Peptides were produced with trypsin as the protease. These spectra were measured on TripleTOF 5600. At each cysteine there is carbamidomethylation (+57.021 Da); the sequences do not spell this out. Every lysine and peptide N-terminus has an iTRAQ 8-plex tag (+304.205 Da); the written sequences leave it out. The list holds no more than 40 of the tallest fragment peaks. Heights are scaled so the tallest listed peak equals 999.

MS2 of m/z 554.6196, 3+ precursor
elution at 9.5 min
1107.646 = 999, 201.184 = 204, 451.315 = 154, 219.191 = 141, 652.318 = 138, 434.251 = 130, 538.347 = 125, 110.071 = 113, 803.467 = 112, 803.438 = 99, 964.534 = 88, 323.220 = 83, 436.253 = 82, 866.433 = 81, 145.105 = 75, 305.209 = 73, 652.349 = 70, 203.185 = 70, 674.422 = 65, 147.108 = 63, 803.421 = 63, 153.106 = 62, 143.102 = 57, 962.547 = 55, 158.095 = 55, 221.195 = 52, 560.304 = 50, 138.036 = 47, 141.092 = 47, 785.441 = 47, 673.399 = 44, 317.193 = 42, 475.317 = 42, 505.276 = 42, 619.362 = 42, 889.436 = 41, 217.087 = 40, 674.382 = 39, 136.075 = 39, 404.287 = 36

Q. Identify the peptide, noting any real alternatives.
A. {"MSEVDEESK": "99%"}

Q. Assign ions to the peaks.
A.
451.315	y1
652.318	b3
538.347	y2
436.253	b1
866.433	b5
305.209	cleaved tag
505.276	b2-H2O

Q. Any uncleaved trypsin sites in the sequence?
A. No missed sites.

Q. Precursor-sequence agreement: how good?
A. Calculated m/z: 554.6219; error: -4.2 ppm.